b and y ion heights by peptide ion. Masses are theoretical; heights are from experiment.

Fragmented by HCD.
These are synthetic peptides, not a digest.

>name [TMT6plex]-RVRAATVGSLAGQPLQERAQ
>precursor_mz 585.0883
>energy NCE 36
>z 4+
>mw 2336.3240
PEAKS
147.076: 13 <y1>
218.114: 3 <y2>
316.162: 1 <y5++>
347.556: 1 <b8+++>
372.704: 2 <y6++>
374.215: 12 <y3>
376.566: 11 <b9+++>
386.271: 2 <b1>
414.261: 11 <b10+++>
421.230: 35 <y7++>
437.940: 13 <b11+++>
456.947: 10 <b12+++>
492.319: 2 <b7++>
499.633: 9 <b13+++>
503.257: 26 <y4>
520.830: 8 <b8++>
564.346: 68 <b9++>
612.365: 10 <b16+++>
620.888: 91 <b10++>
631.316: 77 <y5>
655.379: 2 <b17+++>
656.407: 53 <b11++>
684.917: 66 <b12++>
707.413: 2 <b18+++>
731.092: 2 <b19+++>
744.400: 35 <y6>
748.947: 63 <b13++>
797.473: 2 <b14++>
841.453: 100 <y7>
854.015: 1 <b15++>
969.511: 1 <y8>
1026.533: 4 <y9>
END

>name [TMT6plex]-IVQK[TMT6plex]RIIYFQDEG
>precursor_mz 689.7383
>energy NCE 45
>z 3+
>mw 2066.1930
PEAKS
205.082: 3 <y2>
343.254: 100 <b1>
442.323: 49 <b2>
464.323: 34 <b4++>
542.374: 30 <b5++>
570.381: 20 <b3>
598.916: 15 <b6++>
655.458: 18 <b7++>
736.990: 8 <b8++>
810.524: 8 <b9++>
927.639: 4 <b4>
END

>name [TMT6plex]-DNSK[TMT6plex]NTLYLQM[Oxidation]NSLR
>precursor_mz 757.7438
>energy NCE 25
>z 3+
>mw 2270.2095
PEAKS
175.119: 33 <y1>
559.814: 67 <b6++>
616.356: 100 <b7++>
697.888: 100 <b8++>
754.430: 67 <b9++>
818.459: 33 <b10++>
964.017: 33 <y14++>
1040.519: 33 <y8>
END

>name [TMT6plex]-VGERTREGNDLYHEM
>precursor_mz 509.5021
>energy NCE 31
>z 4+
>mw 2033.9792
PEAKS
150.058: 6 <y1>
279.101: 3 <y2>
336.206: 1 <b4++>
386.260: 1 <b2>
416.160: 4 <y3>
448.567: 36 <b10+++>
486.262: 25 <b11+++>
507.569: 1 <y12+++>
515.303: 3 <b3>
540.616: 100 <b12+++>
579.223: 3 <y4>
586.302: 57 <b13+++>
629.317: 6 <b14+++>
672.347: 11 <b10++>
692.307: 2 <y5>
728.889: 9 <b11++>
810.421: 19 <b12++>
END

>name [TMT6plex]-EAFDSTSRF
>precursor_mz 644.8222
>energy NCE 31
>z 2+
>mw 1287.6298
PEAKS
166.086: 4 <y1>
322.187: 2 <y2>
359.213: 20 <b1>
409.219: 3 <y3>
430.250: 12 <b2>
510.267: 3 <y4>
562.283: 35 <b8++>
577.318: 12 <b3>
597.299: 88 <y5>
692.345: 100 <b4>
712.326: 9 <y6>
779.377: 18 <b5>
859.394: 11 <y7>
880.425: 18 <b6>
930.432: 29 <y8>
967.457: 10 <b7>
END

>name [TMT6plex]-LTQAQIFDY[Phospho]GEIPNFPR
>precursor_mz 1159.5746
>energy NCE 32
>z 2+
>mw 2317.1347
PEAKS
175.119: 6 <y1>
272.172: 30 <y2>
343.254: 44 <b1>
419.240: 14 <y3>
444.302: 25 <b2>
533.283: 3 <y4>
572.361: 34 <b3>
630.336: 100 <y5>
643.398: 31 <b4>
743.420: 30 <y6>
771.456: 44 <b5>
872.462: 2 <y7>
884.540: 33 <b6>
929.484: 6 <y8>
1031.609: 11 <b7>
1146.636: 33 <b8>
1172.514: 34 <y9>
1287.541: 10 <y10>
1389.665: 3 <b9>
1434.609: 21 <y11>
1446.687: 2 <b10>
1547.693: 12 <y12>
1575.729: 14 <b11>
1675.752: 1 <y13>
1688.813: 19 <b12>
1746.789: 7 <y14>
1874.847: 1 <y15>
1975.895: 6 <y16>
END

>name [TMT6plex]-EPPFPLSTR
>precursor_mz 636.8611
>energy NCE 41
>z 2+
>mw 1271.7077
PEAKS
175.119: 29 <y1>
276.167: 5 <y2>
287.171: 4 <y5++>
359.213: 68 <b1>
360.706: 1 <y6++>
363.199: 8 <y3>
409.232: 2 <y7++>
456.266: 28 <b2>
457.758: 8 <y8++>
476.283: 3 <y4>
553.318: 3 <b3>
573.336: 33 <y5>
700.387: 42 <b4>
720.404: 9 <y6>
817.457: 25 <y7>
910.524: 2 <b6>
914.509: 100 <y8>
END

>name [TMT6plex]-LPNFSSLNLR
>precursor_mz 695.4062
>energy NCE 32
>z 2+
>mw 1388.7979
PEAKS
175.119: 9 <y1>
288.203: 2 <y2>
343.254: 49 <b1>
402.246: 1 <y3>
515.330: 1 <y4>
524.283: 4 <y9++>
554.350: 3 <b3>
602.362: 2 <y5>
689.394: 5 <y6>
701.418: 4 <b4>
788.450: 3 <b5>
836.462: 4 <y7>
875.482: 7 <b6>
950.505: 4 <y8>
988.567: 4 <b7>
1047.558: 100 <y9>
1102.609: 7 <b8>
1215.693: 5 <b9>
END

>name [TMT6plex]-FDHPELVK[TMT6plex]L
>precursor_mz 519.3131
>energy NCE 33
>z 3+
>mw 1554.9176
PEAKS
132.102: 1 <y1>
315.166: 15 <b3++>
363.692: 5 <b4++>
377.239: 3 <b1>
428.214: 70 <b5++>
464.307: 48 <y6++>
484.756: 30 <b6++>
489.360: 57 <y2>
492.266: 50 <b2>
534.290: 6 <b7++>
588.428: 45 <y3>
629.324: 100 <b3>
701.512: 48 <y4>
830.555: 17 <y5>
855.420: 2 <b5>
927.608: 9 <y6>
968.504: 1 <b6>
END